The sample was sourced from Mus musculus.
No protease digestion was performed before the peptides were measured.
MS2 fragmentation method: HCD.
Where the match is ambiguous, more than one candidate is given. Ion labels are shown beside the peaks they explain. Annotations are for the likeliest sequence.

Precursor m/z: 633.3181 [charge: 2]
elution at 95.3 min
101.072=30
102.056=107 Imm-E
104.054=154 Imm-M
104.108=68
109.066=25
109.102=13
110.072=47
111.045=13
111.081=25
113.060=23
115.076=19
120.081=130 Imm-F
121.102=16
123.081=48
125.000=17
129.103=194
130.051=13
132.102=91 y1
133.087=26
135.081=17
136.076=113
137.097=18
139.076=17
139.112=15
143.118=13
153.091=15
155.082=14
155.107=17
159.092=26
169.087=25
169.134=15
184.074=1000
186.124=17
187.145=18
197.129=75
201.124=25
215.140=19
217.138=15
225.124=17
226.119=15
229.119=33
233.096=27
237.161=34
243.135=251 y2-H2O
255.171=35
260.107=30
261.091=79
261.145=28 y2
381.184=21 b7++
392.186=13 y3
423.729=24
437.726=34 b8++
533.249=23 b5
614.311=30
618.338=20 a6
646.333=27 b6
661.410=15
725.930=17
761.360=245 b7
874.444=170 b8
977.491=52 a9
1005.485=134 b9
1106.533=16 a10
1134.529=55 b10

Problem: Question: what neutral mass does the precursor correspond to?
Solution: Taking the proton mass 1.00728 off the m/z and then multiplying by 2 gives 1264.622 Da.

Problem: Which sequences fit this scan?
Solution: GRDGFIDLMEL
Confidence: high, 99%

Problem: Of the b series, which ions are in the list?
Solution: b5, b6, b7, b8, b9 and b10.

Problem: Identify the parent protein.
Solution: EF-hand domain-containing protein D1 (Efhd1, Q9D4J1), residues 106 to 116; the same sequence is also encoded elsewhere (other genes: 1).

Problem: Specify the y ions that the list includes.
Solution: y1, y2 and y3.